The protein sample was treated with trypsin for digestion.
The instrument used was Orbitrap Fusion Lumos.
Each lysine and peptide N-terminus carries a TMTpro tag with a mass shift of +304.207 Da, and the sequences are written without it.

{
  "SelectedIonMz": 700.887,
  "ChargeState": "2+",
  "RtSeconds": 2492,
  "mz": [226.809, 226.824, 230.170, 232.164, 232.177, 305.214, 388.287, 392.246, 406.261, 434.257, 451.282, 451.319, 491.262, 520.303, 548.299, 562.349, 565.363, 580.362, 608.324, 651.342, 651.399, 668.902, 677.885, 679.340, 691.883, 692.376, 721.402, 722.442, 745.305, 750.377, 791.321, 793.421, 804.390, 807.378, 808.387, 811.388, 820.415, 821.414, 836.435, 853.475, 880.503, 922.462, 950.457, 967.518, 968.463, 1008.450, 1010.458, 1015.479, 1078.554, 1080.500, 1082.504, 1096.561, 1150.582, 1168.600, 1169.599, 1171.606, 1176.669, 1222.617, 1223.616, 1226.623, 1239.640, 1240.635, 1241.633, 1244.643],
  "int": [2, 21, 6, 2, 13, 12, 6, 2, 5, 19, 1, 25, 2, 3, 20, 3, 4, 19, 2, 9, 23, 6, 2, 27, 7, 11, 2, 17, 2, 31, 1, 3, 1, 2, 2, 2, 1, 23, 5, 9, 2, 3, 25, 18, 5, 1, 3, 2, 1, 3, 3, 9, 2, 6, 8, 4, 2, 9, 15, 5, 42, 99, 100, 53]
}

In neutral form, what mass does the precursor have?
1399.759 Da = 2 × (m/z − 1.00728).

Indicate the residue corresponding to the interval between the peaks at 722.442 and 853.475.
The residue matching the gap of 131.033 is methionine (M), residue mass 131.040.

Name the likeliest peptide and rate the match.
ENMAAEK (0.99)

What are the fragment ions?
y_1 = 451.32, y_2 = 580.36, y_3 = 651.40, y_4 = 722.44, y_5 = 853.48, y_6 = 967.52, b_1 = 434.26, b_2 = 548.30, b_3 = 679.34, b_4 = 750.38, b_5 = 821.41, b_6 = 950.46, y_2-H2O = 562.35, b_5-NH3 = 804.39, a_1 = 406.26, a_2 = 520.30, a_3 = 651.34, a_5 = 793.42, a_6 = 922.46, p-H2O++ = 691.88, p-NH3++ = 692.38, cleaved tag = 305.21

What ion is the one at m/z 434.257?
The signal at m/z 434.257 corresponds to b_1, namely the first residue (E), charge 1+.